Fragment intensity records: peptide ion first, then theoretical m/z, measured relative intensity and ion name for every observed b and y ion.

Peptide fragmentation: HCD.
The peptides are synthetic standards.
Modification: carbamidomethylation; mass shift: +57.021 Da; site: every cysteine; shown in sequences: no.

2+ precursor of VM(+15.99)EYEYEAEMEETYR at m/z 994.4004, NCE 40
Masse 175.119, Int. 725 y1 | Masse 247.111, Int. 1000 b2 | Masse 338.182, Int. 98 y2 | Masse 376.154, Int. 592 b3 | Masse 439.230, Int. 390 y3 | Masse 568.273, Int. 353 y4 | Masse 697.315, Int. 155 y5 | Masse 828.356, Int. 338 y6 | Masse 1028.435, Int. 634 y8 | Masse 1157.478, Int. 380 y9
Masse 1320.541, Int. 181 y10 | Masse 1449.584, Int. 122 y11 | Masse 1612.647, Int. 96 y12

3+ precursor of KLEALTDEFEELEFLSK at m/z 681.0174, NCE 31
Masse 147.113, Int. 251 y1 | Masse 234.145, Int. 512 y2 | Masse 242.186, Int. 41 b2 | Masse 347.229, Int. 259 y3 | Masse 368.716, Int. 56 y6 2+ | Masse 371.229, Int. 96 b3 | Masse 442.266, Int. 125 b4 | Masse 494.297, Int. 505 y4 | Masse 555.350, Int. 310 b5 | Masse 623.340, Int. 594 y5
Masse 656.398, Int. 152 b6 | Masse 736.424, Int. 567 y6 | Masse 771.425, Int. 441 b7 | Masse 774.377, Int. 56 b13 2+ | Masse 865.467, Int. 801 y7 | Masse 900.467, Int. 1000 b8 | Masse 994.509, Int. 475 y8 | Masse 1047.536, Int. 319 b9 | Masse 1141.578, Int. 172 y9 | Masse 1176.578, Int. 159 b10
Masse 1305.621, Int. 222 b11

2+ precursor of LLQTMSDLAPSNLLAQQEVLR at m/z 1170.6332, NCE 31
Masse 175.119, Int. 71 y1 | Masse 227.175, Int. 60 b2 | Masse 288.203, Int. 45 y2 | Masse 355.234, Int. 75 b3 | Masse 387.271, Int. 39 y3 | Masse 456.282, Int. 58 b4 | Masse 516.314, Int. 39 y4 | Masse 587.322, Int. 32 b5 | Masse 644.373, Int. 53 y5 | Masse 674.354, Int. 13 b6
Masse 684.386, Int. 11 y12 2+ | Masse 719.904, Int. 6 y13 2+ | Masse 772.431, Int. 78 y6 | Masse 789.381, Int. 55 b7 | Masse 843.468, Int. 133 y7 | Masse 902.465, Int. 32 b8 | Masse 956.552, Int. 84 y8 | Masse 973.502, Int. 30 b9 | Masse 1069.636, Int. 38 y9 | Masse 1183.679, Int. 26 y10
Masse 1270.711, Int. 33 y11 | Masse 1367.764, Int. 1000 y12 | Masse 1384.714, Int. 6 b13 | Masse 1438.801, Int. 280 y13 | Masse 1551.885, Int. 74 y14 | Masse 1666.912, Int. 48 y15 | Masse 1753.944, Int. 91 y16 | Masse 1884.985, Int. 20 y17 | Masse 1986.032, Int. 19 y18

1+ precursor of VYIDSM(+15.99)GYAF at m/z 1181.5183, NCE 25
Masse 166.086, Int. 6 y1 | Masse 237.123, Int. 31 y2 | Masse 263.139, Int. 236 b2 | Masse 376.223, Int. 67 b3 | Masse 400.187, Int. 40 y3 | Masse 457.208, Int. 41 y4 | Masse 491.250, Int. 195 b4 | Masse 578.282, Int. 156 b5 | Masse 604.244, Int. 347 y5 | Masse 691.276, Int. 427 y6
Masse 725.317, Int. 428 b6 | Masse 782.339, Int. 653 b7 | Masse 806.303, Int. 203 y7 | Masse 919.387, Int. 300 y8 | Masse 945.402, Int. 1000 b8 | Masse 1016.439, Int. 798 b9 | Masse 1082.450, Int. 47 y9

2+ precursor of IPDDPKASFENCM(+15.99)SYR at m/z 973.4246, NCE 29
Masse 175.119, Int. 41 y1 | Masse 441.198, Int. 289 b4 | Masse 572.250, Int. 37 y4 | Masse 704.803, Int. 41 y11 2+ | Masse 737.383, Int. 48 b7 | Masse 753.329, Int. 1000 y12 2+ | Masse 810.843, Int. 58 y13 2+ | Masse 846.323, Int. 49 y6 | Masse 916.883, Int. 392 y15 2+ | Masse 975.366, Int. 57 y7
Masse 1122.434, Int. 41 y8 | Masse 1209.466, Int. 145 y9 | Masse 1280.503, Int. 192 y10 | Masse 1505.651, Int. 166 y12

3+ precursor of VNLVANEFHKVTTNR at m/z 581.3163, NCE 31
Masse 175.119, Int. 111 y1 | Masse 214.119, Int. 562 b2 | Masse 289.162, Int. 18 y2 | Masse 327.203, Int. 228 b3 | Masse 390.210, Int. 32 y3 | Masse 428.243, Int. 76 y7 2+ | Masse 491.257, Int. 146 y4 | Masse 501.778, Int. 73 y8 2+ | Masse 566.299, Int. 59 y9 2+ | Masse 590.326, Int. 184 y5
Masse 623.320, Int. 180 y10 2+ | Masse 626.346, Int. 12 b11 2+ | Masse 658.839, Int. 1000 y11 2+ | Masse 708.373, Int. 714 y12 2+ | Masse 718.421, Int. 150 y6 | Masse 740.394, Int. 22 b7 | Masse 764.915, Int. 484 y13 2+ | Masse 821.937, Int. 214 y14 2+ | Masse 855.480, Int. 103 y7 | Masse 1002.548, Int. 56 y8
Masse 1131.591, Int. 19 y9 | Masse 1245.633, Int. 16 y10 | Masse 1316.671, Int. 31 y11

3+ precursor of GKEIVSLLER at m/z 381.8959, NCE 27
Masse 175.119, Int. 214 y1 | Masse 186.124, Int. 86 b2 | Masse 209.126, Int. 61 y3 2+ | Masse 265.668, Int. 24 y4 2+ | Masse 304.162, Int. 337 y2 | Masse 307.679, Int. 25 b6 2+ | Masse 309.184, Int. 5 y5 2+ | Masse 315.166, Int. 93 b3 | Masse 417.246, Int. 1000 y3 | Masse 428.250, Int. 283 b4
Masse 527.319, Int. 86 b5 | Masse 530.330, Int. 288 y4 | Masse 614.351, Int. 124 b6 | Masse 617.362, Int. 583 y5 | Masse 716.430, Int. 12 y6 | Masse 727.435, Int. 41 b7

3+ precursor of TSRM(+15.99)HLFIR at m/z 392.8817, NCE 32
Masse 173.098, Int. 5 b3 2+ | Masse 175.119, Int. 461 y1 | Masse 189.087, Int. 13 b2 | Masse 218.139, Int. 8 y3 2+ | Masse 274.681, Int. 28 y4 2+ | Masse 288.203, Int. 235 y2 | Masse 315.145, Int. 84 b5 2+ | Masse 343.211, Int. 52 y5 2+ | Masse 345.188, Int. 70 b3 | Masse 371.687, Int. 34 b6 2+
Masse 416.729, Int. 6 y6 2+ | Masse 435.271, Int. 1000 y3 | Masse 445.221, Int. 6 b7 2+ | Masse 492.223, Int. 33 b4 | Masse 494.779, Int. 9 y7 2+ | Masse 538.295, Int. 63 y8 2+ | Masse 548.355, Int. 456 y4 | Masse 629.282, Int. 164 b5 | Masse 685.414, Int. 33 y5 | Masse 742.366, Int. 5 b6

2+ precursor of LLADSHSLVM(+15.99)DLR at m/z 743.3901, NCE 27
Masse 175.119, Int. 71 y1 | Masse 227.175, Int. 195 b2 | Masse 288.203, Int. 1000 y2 | Masse 403.230, Int. 71 y3 | Masse 413.239, Int. 95 b4 | Masse 493.758, Int. 151 y8 2+ | Masse 537.274, Int. 217 y9 2+ | Masse 550.265, Int. 89 y4 | Masse 594.788, Int. 220 y10 2+ | Masse 630.306, Int. 782 y11 2+
Masse 637.330, Int. 145 b6 | Masse 649.334, Int. 161 y5 | Masse 686.848, Int. 273 y12 2+ | Masse 724.362, Int. 112 b7 | Masse 762.418, Int. 173 y6 | Masse 849.450, Int. 401 y7 | Masse 936.515, Int. 78 b9 | Masse 986.509, Int. 185 y8 | Masse 1073.541, Int. 145 y9 | Masse 1198.577, Int. 499 b11
Masse 1259.605, Int. 180 y11

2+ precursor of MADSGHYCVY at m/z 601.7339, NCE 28
Masse 182.081, Int. 962 y1 | Masse 203.085, Int. 511 b2 | Masse 281.150, Int. 216 y2 | Masse 318.112, Int. 164 b3 | Masse 381.647, Int. 29 b7 2+ | Masse 405.144, Int. 26 b4 | Masse 441.180, Int. 35 y3 | Masse 461.663, Int. 603 b8 2+ | Masse 462.165, Int. 178 b5 | Masse 511.197, Int. 52 b9 2+
Masse 536.214, Int. 9 y9 2+ | Masse 599.224, Int. 151 b6 | Masse 604.244, Int. 32 y4 | Masse 741.302, Int. 42 y5 | Masse 762.288, Int. 206 b7 | Masse 798.324, Int. 74 y6 | Masse 885.356, Int. 196 y7 | Masse 922.318, Int. 1000 b8 | Masse 1000.383, Int. 637 y8 | Masse 1021.387, Int. 595 b9
Masse 1071.420, Int. 516 y9

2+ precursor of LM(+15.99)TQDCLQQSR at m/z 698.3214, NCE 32
Masse 175.119, Int. 82 y1 | Masse 261.127, Int. 432 b2 | Masse 262.151, Int. 195 y2 | Masse 362.174, Int. 89 b3 | Masse 390.210, Int. 258 y3 | Masse 490.233, Int. 12 b4 | Masse 517.738, Int. 14 y8 2+ | Masse 518.268, Int. 278 y4 | Masse 568.262, Int. 20 y9 2+ | Masse 605.260, Int. 19 b5
Masse 631.352, Int. 163 y5 | Masse 641.779, Int. 27 y10 2+ | Masse 765.291, Int. 11 b6 | Masse 791.383, Int. 398 y6 | Masse 878.375, Int. 9 b7 | Masse 906.410, Int. 549 y7 | Masse 1006.433, Int. 6 b8 | Masse 1034.468, Int. 310 y8 | Masse 1135.516, Int. 1000 y9 | Masse 1282.551, Int. 17 y10

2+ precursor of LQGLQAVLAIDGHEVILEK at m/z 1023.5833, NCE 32
Masse 147.113, Int. 148 y1 | Masse 242.150, Int. 540 b2 | Masse 299.171, Int. 1000 b3 | Masse 389.239, Int. 98 y3 | Masse 412.255, Int. 98 b4 | Masse 611.351, Int. 101 b6 | Masse 730.435, Int. 98 y6 | Masse 924.515, Int. 355 y8 | Masse 1039.542, Int. 351 y9 | Masse 1152.626, Int. 407 y10
Masse 1223.663, Int. 717 y11 | Masse 1336.747, Int. 825 y12 | Masse 1435.816, Int. 375 y13 | Masse 1506.853, Int. 368 y14 | Masse 1634.911, Int. 291 y15

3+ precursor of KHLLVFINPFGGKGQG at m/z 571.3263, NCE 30
Masse 204.098, Int. 54 y2 | Masse 261.119, Int. 27 y3 | Masse 266.161, Int. 60 b2 | Masse 296.202, Int. 38 b5 2+ | Masse 325.666, Int. 24 y7 2+ | Masse 369.737, Int. 130 b6 2+ | Masse 374.193, Int. 1000 y8 2+ | Masse 379.245, Int. 67 b3 | Masse 389.214, Int. 41 y4 | Masse 426.279, Int. 94 b7 2+
Masse 431.214, Int. 116 y9 2+ | Masse 446.236, Int. 93 y5 | Masse 483.300, Int. 156 b8 2+ | Masse 492.329, Int. 74 b4 | Masse 503.257, Int. 716 y6 | Masse 531.827, Int. 46 b9 2+ | Masse 591.398, Int. 243 b5 | Masse 650.326, Int. 357 y7 | Masse 738.466, Int. 512 b6 | Masse 747.378, Int. 920 y8
Masse 851.550, Int. 239 b7 | Masse 861.421, Int. 139 y9 | Masse 965.593, Int. 269 b8